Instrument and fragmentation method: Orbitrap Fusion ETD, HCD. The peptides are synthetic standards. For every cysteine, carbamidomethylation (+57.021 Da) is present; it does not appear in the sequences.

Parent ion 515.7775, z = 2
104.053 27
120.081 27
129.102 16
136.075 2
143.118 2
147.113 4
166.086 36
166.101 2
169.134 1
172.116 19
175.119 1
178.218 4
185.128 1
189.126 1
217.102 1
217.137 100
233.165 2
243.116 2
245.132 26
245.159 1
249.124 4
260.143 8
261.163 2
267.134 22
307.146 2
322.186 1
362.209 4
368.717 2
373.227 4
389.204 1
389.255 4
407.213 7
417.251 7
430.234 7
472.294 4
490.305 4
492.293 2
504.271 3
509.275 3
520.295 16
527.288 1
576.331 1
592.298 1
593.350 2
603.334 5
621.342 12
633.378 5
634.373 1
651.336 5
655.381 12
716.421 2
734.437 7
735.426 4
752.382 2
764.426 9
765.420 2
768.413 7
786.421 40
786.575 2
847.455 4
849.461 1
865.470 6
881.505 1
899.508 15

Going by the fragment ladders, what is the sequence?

The precursor's neutral mass is 1029.540 Da, given m/z 515.7775 and charge 2+.

y series, reading in from the C-terminus, initial value water plus a proton (19.018):
y1 166.086: +147.068 = F
y2 267.134: +101.048 = T
y4 527.288: +260.154 = a gap, perhaps F + L/I
y5 655.381: +128.093 = K
y6 786.421: +131.040 = M
y7 899.508: +113.087 = L/I
How far from the last y ion to MH+? 131.04 = M

b series from the N-terminal end, starting value H+ (1.007):
b2 245.132: +244.125 = a gap, perhaps F + P, or L/I + M
b4 504.271: +259.139 = a gap, perhaps K + M
b5 651.336: +147.065 = F
b6 764.426: +113.090 = L/I
b7 865.470: +101.044 = T
Mass difference, last b ion to MH+ minus H2O: 147.07 = F

The match is the peptide MLMKFLTF. Its calculated mass is 1029.539 Da. The steps do not tell L from I, so the letters chosen there are not shown by the ladders.

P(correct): 99%
Explained peaks:
ion	m/z
y1	166.086
y2	267.134
y4	527.288
y5	655.381
y6	786.421
y7	899.508
b2	245.132
b4	504.271
b5	651.336
b6	764.426
b7	865.470
y2-H2O	249.124
y3-H2O	362.209
y4-H2O	509.275
y6-H2O	768.413
y7-H2O	881.505
b7-H2O	847.455
a2	217.137
int(FL-CO)	233.165
int(MK)	260.143
int(FL)	261.163
int(LMK)	373.227
int(KFL)	389.255
int(MKF)	407.213
int(KFLT)	490.305
int(LMKF)	520.295
imm(M)	104.053
imm(F)	120.081
b6 M+1	765.420